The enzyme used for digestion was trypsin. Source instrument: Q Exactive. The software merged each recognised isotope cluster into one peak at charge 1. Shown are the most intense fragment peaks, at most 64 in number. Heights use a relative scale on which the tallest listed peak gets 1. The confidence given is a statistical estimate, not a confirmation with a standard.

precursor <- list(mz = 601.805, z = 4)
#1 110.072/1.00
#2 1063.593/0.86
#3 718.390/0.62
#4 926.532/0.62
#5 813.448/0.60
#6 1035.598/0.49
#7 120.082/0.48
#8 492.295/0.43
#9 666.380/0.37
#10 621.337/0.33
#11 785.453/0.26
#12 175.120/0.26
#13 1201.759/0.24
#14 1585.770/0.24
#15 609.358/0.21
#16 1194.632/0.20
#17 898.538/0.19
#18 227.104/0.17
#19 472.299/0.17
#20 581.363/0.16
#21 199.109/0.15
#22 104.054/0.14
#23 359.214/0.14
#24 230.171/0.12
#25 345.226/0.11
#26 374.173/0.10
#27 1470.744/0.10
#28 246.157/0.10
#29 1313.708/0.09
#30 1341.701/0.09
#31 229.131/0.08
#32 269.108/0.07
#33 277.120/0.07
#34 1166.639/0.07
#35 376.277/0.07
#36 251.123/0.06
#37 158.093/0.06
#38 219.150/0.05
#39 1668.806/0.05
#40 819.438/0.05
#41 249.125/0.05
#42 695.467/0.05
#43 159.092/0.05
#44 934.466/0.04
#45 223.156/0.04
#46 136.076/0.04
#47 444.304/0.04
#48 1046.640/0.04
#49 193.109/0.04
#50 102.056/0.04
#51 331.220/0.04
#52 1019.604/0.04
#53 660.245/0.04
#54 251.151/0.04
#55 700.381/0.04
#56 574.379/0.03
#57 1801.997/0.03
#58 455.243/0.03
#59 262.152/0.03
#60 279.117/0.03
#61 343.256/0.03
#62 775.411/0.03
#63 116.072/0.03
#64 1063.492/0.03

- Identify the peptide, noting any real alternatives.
  (tmt)-ELHGFIHMFEDTPEFVAR (0.99)

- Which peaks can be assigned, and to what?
  m/z 110.072: Imm-H
m/z 1063.593: b7
m/z 718.390: y6
m/z 926.532: b6
m/z 813.448: b5
m/z 1035.598: a7
m/z 120.082: Imm-F
m/z 492.295: y4
m/z 666.380: b4
m/z 621.337: y5
m/z 785.453: a5
m/z 175.120: y1
m/z 1585.770: b11
m/z 609.358: b3
m/z 1194.632: b8
m/z 898.538: a6
m/z 227.104: PE internal
m/z 472.299: b2
m/z 581.363: a3
m/z 199.109: TP internal
m/z 104.054: Imm-M
m/z 359.214: b1
m/z 230.171: intact tag
m/z 345.226: y3
m/z 374.173: PEF internal
m/z 1470.744: b10
m/z 246.157: y2
m/z 1313.708: a9
m/z 1341.701: b9
m/z 229.131: y2-NH3
m/z 269.108: HM internal
m/z 277.120: FE internal
m/z 1166.639: a8
m/z 251.123: MF-CO internal
m/z 158.093: y1-NH3
m/z 1668.806: b12-H2O
m/z 819.438: y7
m/z 249.125: FE-CO internal
m/z 934.466: y8
m/z 223.156: LH-CO internal
m/z 444.304: a2
m/z 102.056: Imm-E
m/z 331.220: a1
m/z 251.151: LH internal
m/z 700.381: y6-H2O
m/z 455.243: LHGF internal
m/z 279.117: MF internal

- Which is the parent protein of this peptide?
  Arginine/lysine/ornithine decarboxylase (ldcC, Q0K7L5), residues 120 to 137.

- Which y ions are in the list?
  y1, y2, y3, y4, y5, y6, y7 and y8.

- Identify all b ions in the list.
  b1, b2, b3, b4, b5, b6, b7, b8, b9, b10 and b11.